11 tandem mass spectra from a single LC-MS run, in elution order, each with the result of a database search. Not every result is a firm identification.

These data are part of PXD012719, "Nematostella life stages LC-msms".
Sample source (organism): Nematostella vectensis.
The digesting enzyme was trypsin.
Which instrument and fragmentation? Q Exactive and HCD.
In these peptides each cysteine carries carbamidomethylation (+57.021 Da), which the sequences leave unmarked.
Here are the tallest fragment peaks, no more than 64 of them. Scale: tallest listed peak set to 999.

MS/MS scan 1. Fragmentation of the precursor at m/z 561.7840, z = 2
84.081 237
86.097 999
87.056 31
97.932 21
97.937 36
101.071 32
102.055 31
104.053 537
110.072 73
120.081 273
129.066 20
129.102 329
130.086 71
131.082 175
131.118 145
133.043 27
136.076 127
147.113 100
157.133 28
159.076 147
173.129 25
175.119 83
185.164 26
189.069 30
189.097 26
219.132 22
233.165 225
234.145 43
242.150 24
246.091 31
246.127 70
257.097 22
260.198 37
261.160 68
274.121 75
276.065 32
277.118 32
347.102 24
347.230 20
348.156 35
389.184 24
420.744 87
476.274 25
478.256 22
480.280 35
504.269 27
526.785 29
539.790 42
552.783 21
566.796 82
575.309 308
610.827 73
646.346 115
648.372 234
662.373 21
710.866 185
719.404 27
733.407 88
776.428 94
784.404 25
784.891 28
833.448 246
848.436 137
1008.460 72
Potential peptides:
1. ICDAVSELSK selected as M+1 | firm, 98%
Neutral mass: 1121.553 Da (M+1 peak)
Fragment annotation:
84.081,immonium K-NH3
86.097,immonium L/I
102.055,immonium E
129.102,y1-H2O
130.086,y1-NH3
133.043,immonium C(cam)
147.113,y1
234.145,y2
246.127,a2
274.121,b2
347.102,internal CDA
347.230,y3
476.274,y4
662.373,y6
733.407,y7
848.436,y8
1008.460,y9

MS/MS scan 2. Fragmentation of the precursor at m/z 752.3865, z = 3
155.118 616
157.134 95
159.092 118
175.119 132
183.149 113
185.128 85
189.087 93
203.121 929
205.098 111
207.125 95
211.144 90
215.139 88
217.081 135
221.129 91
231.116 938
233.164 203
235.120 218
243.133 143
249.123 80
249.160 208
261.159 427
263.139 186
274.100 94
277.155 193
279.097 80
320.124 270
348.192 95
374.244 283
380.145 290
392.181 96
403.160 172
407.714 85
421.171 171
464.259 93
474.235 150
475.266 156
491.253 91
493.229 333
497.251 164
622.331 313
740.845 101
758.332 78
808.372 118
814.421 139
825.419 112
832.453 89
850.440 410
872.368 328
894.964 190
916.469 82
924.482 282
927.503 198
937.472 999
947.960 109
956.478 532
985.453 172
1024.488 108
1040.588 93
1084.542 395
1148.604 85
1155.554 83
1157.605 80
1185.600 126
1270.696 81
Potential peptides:
1. VMLPPGHGPITGLINNM[Oxidation]PHPF | good, 90%
Neutral mass: 2254.138 Da
Fragment annotation:
203.121,a2
231.116,b2
263.139,y2
493.229,y8++
497.251,y4
758.332,y6
808.372,y7-CH4SO
872.368,y7
924.482,y18-CH4SO++
947.960,y18-NH3++
956.478,y18++
985.453,y8
1155.554,y10
1157.605,b12
1270.696,b13

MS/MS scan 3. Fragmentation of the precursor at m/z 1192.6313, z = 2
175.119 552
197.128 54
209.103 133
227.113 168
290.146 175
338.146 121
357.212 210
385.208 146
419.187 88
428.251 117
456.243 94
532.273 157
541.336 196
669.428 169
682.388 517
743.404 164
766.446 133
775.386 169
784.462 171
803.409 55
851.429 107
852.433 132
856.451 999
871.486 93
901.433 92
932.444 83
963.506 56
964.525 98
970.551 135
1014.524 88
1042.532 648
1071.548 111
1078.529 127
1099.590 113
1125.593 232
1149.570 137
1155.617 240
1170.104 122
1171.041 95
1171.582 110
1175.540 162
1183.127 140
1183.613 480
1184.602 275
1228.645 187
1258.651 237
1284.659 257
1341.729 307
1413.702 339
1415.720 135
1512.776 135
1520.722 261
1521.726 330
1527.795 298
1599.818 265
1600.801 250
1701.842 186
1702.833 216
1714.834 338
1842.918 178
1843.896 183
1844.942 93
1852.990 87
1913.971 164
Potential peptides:
1. SRPIIDINTDVNITPNPFNSR selected as M+1 | tentative, 60%
Neutral mass: 2383.248 Da (M+1 peak)
Fragment annotation:
175.119,y1
227.113,b2-NH3
428.251,internal VNIT
456.243,internal IDIN
682.388,b6
851.429,y15++
932.444,y8
1125.593,b10
1183.127,p-H2O++
1183.613,p-NH3++
1258.651,y11
1701.842,y15
1702.833,y15 13C

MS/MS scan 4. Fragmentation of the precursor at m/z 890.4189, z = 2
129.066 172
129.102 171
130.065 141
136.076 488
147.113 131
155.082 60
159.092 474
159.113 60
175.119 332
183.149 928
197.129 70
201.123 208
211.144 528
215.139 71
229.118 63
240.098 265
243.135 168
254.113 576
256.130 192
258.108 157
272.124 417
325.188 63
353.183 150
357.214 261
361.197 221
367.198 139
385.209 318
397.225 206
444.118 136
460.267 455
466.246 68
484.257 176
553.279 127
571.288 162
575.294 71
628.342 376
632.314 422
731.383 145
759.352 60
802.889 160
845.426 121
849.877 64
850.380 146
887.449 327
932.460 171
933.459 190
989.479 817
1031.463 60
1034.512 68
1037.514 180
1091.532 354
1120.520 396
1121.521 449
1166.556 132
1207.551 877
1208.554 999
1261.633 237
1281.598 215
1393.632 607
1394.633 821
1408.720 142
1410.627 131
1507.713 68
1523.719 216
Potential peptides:
1. SSPIWSMGSNVGDVWR selected as M+2 | firm, 99%
Neutral mass: 1778.823 Da (M+2 peak)
Fragment annotation:
159.092,immonium W
175.119,y1
254.113,b3-H2O
272.124,b3
357.214,a4
361.197,y2
367.198,b4-H2O
385.209,b4
397.225,internal PIW
460.267,y3
484.257,internal SPIW
553.279,b5-H2O
571.288,b5
575.294,y4
632.314,y5
731.383,y6
845.426,y7
932.460,y8
933.459,y8 13C
989.479,y9
1120.520,y10
1121.521,y10 13C
1207.551,y11
1208.554,y11 13C
1393.632,y12
1394.633,y12 13C

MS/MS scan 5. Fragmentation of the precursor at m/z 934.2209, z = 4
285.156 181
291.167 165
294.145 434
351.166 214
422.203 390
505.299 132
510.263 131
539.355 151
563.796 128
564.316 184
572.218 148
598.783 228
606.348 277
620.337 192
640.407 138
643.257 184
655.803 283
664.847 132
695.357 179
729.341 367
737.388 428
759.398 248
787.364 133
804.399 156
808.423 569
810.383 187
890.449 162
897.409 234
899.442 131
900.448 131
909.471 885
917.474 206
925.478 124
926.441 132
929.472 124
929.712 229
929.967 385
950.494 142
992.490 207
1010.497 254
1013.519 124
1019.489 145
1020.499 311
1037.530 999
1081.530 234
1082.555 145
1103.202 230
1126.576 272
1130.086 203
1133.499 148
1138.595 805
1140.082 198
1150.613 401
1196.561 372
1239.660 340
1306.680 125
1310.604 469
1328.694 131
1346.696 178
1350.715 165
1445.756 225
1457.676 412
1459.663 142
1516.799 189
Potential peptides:
1. IALEHMDSIADNFPVDKDNKESLIQTAMTTLGSK selected as M+1 | firm, 99%
Neutral mass: 3732.854 Da (M+1 peak)
Fragment annotation:
291.167,y3
505.299,y5
510.263,y10-H2O++
564.316,b5
598.783,b11++
606.348,y6
655.803,b12++
695.357,b6
729.341,b13++
737.388,y7
759.398,y21+++
808.423,y8
810.383,b7
897.409,b8
899.442,b24+++
909.471,y9
929.472,p-H2O++++
929.712,p-NH3++++
929.967,p-NH3++++ 13C
992.490,b9-H2O
1010.497,b9
1020.499,y10-NH3
1037.530,y10
1081.530,b10
1130.086,y21-NH3++
1138.595,y21++
1150.613,y11
1196.561,b11
1310.604,b12
1350.715,y13
1457.676,b13

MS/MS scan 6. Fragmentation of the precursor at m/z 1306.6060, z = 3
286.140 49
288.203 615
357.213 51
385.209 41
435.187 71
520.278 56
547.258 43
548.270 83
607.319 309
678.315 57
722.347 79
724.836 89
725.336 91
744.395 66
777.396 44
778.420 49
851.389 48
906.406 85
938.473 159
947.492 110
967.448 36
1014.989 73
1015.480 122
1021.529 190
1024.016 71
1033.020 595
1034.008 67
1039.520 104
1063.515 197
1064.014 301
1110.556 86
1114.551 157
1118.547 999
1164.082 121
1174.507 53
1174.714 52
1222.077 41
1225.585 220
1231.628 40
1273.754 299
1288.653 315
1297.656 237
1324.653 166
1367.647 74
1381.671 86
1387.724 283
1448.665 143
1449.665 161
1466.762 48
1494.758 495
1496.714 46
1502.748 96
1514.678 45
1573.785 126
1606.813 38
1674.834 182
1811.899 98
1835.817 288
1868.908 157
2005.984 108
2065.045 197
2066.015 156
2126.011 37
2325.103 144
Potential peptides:
1. FEPYTGQMIDGPNN[Deamidated]GPAPPPWSIPAQHSGMFTDMVK selected as M+2 | tentative, 40%
2. FEPYTGQMIDGPNNGPAPPPWSIPAQHSGMFTDMVK selected as M+3 | speculative, 10%
3. FEPYTGQMIDGPN[Deamidated]NGPAPPPWSIPAQHSGMFTDMVK selected as M+2 | speculative, 5%
Neutral mass: 3916.796 Da (M+2 peak)
Fragment annotation for the leading candidate:
722.347,y6-H2O
724.836,y13++
725.336,y13++ 13C
1014.989,y18++
1063.515,y19++
1064.014,y19++ 13C
1367.647,y26++
1448.665,y13
1449.665,y13 13C
1514.678,b29-NH3++
1835.817,b34++
2126.011,y19

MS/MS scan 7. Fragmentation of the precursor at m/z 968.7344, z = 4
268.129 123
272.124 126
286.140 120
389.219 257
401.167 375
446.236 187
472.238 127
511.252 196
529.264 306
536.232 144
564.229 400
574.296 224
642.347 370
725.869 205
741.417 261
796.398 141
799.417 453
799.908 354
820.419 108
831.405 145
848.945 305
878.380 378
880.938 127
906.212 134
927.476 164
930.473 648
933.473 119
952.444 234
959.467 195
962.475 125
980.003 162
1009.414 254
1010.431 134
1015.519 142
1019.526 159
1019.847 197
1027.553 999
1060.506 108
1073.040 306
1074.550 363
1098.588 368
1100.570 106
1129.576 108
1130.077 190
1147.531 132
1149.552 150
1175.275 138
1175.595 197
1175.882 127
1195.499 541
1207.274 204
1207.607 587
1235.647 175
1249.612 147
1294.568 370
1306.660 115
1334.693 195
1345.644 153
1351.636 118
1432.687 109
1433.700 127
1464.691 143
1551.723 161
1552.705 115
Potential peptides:
1. VGDIEVKDLMVGDEASQLRYMLEVNYPMDNGIVR selected as M+3 | speculative, 35%
Neutral mass: 3870.908 Da (M+3 peak)
Fragment annotation:
272.124,b3
741.417,b7
1019.526,b19-H2O++
1100.570,b10
1175.595,b21++
1249.612,y21++

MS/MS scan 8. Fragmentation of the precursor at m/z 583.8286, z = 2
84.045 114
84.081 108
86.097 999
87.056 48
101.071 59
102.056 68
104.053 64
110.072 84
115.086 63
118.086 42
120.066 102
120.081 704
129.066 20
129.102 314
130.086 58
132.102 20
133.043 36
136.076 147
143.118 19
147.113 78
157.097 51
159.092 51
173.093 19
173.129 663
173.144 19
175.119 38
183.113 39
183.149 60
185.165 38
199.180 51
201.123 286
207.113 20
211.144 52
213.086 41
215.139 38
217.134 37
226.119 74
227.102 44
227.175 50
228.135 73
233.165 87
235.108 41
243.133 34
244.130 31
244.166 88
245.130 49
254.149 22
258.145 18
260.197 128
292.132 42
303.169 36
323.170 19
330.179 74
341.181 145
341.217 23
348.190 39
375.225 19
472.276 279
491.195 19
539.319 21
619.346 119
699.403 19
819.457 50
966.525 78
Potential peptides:
1. SLFSLFPDKL | firm, 99%
Neutral mass: 1165.643 Da
Fragment annotation:
84.081,immonium K-NH3
86.097,immonium L/I
120.081,immonium F
132.102,y1
173.129,a2
183.113,b2-H2O
201.123,b2
207.113,internal FS-CO
213.086,internal PD
217.134,internal FP-CO
235.108,internal FS
244.130,internal DK
245.130,internal FP
260.197,y2
330.179,b3-H2O
341.181,internal PDK
348.190,b3
375.225,y3
472.276,y4
619.346,y5
819.457,y7
966.525,y8

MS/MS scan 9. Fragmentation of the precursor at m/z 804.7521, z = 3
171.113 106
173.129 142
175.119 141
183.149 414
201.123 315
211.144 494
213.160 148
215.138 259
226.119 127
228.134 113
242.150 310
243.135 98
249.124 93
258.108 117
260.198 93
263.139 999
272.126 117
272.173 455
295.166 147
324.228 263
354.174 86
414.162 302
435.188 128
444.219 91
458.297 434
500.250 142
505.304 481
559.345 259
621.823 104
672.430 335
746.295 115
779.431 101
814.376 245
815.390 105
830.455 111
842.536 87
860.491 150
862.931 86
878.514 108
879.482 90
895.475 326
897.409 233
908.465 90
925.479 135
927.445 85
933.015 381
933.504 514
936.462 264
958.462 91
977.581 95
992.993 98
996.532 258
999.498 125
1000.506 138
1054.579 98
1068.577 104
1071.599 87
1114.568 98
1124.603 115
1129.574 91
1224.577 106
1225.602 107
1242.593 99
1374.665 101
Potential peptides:
1. [Carbamyl]-DIYLHPDPFTVDNGLLTPTLK | good, 85%
Neutral mass: 2411.234 Da
Fragment annotation:
260.198,y2
272.126,b2
435.188,b3
458.297,y4
559.345,y5
672.430,y6
814.376,b14++
842.536,y8
897.409,b7
1054.579,y10-NH3
1071.599,y10
1224.577,b10-H2O
1242.593,b10

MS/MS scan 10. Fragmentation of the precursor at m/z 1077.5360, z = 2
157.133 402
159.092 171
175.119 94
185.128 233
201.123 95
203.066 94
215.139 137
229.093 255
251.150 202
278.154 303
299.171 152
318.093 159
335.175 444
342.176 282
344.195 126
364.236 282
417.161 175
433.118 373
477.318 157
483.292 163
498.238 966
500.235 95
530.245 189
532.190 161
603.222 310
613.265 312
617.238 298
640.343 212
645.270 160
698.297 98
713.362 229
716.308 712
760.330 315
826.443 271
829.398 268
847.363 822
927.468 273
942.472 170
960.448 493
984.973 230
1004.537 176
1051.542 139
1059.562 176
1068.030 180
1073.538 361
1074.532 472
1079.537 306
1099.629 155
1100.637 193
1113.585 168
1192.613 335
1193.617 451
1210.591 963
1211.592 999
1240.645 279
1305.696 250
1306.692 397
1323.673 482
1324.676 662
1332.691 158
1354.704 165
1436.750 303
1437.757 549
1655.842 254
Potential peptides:
1. AIDSDDVIIHLISFDYGMK selected as M+2 | firm, 99%
Neutral mass: 2153.057 Da (M+2 peak)
Fragment annotation:
157.133,a2
185.128,b2
201.123,internal IS
203.066,internal DS
251.150,internal IH
278.154,y2
318.093,internal DSD
335.175,y3
364.236,internal IIH
417.161,internal SDDV
433.118,internal DSDD
477.318,internal IIHL
498.238,y4
613.265,y5
617.238,b6
698.297,b7-H2O
716.308,b7
760.330,y6
829.398,b8
847.363,y7
942.472,b9
960.448,y8
1051.542,a10
1068.030,p-NH3++
1073.538,y9
1079.537,b10
1192.613,b11
1193.617,b11 13C
1210.591,y10
1211.592,y10 13C
1305.696,b12
1306.692,b12 13C
1323.673,y11
1324.676,y11 13C
1436.750,y12
1437.757,y12 13C

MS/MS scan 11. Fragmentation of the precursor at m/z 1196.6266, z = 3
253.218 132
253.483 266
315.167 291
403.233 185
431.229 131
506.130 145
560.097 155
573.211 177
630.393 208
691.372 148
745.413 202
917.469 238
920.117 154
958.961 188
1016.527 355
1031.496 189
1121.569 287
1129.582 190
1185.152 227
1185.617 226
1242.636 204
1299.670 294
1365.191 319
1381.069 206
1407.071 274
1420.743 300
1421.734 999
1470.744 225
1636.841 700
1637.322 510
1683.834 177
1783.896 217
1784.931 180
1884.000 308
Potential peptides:
1. NVTPSFVLMDIQ[Deamidated]ASTVVTYVYQLVGDDVKVER selected as M+1 | fair, 70%
2. NVTPSFVLMDIQASTVVTYVYQ[Deamidated]LVGDDVKVER selected as M+1 | speculative, 20%
Neutral mass: 3586.858 Da (M+1 peak)
Fragment annotation for the leading candidate:
315.167,b3
403.233,y3
431.229,internal PSFV
630.393,y5
745.413,y6
917.469,y8
1016.527,y9
1185.617,y21++
1299.670,y23++
1365.191,y24++
1420.743,y12
1421.734,y25++
1636.841,y29++